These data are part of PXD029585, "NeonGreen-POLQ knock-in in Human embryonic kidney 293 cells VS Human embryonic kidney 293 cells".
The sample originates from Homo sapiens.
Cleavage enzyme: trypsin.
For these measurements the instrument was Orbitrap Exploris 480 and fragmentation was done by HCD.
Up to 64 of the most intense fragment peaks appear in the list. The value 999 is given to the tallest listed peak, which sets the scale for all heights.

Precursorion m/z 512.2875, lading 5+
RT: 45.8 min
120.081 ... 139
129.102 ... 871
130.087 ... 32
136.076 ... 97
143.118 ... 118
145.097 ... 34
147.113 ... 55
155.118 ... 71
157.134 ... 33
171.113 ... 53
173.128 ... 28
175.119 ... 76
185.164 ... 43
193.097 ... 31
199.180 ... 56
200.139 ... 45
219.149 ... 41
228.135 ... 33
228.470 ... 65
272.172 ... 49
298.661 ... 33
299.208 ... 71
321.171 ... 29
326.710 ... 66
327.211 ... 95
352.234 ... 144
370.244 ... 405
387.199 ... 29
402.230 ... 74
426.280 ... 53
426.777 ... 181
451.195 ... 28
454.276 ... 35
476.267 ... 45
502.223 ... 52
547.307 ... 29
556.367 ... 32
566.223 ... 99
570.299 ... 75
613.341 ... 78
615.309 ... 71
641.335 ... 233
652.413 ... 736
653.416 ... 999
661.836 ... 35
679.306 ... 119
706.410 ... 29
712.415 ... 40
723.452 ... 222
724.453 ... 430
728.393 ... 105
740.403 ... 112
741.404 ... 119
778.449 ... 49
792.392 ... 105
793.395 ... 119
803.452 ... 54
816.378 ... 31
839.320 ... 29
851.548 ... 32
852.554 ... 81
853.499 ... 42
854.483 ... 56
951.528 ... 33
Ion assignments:
129.10 → y1-H2O
130.09 → y1-NH3
145.10 → a2
147.11 → y1
454.28 → y4
476.27 → y9^2+
951.53 → y9
Proposed sequence: ATTVHAVRDTELAKLPEGTLGHIK
Estimated confidence: 0.60
Precursor neutral mass: 2556.401 Da
Probably mixed in: ARDINAVLIDM[Oxidation]ER/3 at m/z 511.27, with y1 175.12, y3 451.20, y4 566.22, b5 570.30, b6 641.34, y5 679.31, b7 740.40, y6 792.39